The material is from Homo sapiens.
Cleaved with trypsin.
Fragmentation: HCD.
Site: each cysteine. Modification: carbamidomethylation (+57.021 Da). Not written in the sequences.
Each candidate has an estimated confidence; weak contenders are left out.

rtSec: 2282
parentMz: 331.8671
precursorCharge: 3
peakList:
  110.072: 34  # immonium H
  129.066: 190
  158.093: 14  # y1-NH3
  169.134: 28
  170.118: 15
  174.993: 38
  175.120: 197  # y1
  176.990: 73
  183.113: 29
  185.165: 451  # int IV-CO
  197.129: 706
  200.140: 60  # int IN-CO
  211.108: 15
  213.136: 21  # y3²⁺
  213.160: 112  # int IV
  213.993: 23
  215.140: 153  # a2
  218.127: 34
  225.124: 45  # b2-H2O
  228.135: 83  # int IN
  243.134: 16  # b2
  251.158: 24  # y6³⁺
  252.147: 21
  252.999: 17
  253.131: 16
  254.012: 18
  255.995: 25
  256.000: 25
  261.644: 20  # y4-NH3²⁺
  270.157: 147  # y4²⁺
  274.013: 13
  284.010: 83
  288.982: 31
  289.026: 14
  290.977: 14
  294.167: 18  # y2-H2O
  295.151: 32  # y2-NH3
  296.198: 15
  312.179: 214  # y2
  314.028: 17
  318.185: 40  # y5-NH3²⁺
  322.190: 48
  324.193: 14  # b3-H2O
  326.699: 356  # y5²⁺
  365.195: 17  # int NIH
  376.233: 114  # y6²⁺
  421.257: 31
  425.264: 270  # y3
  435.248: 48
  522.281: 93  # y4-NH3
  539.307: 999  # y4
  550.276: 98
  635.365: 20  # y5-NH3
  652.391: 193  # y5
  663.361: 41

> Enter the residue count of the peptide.
The peptide is 8 residues long.

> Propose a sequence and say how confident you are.
EIVINIHR - 0.99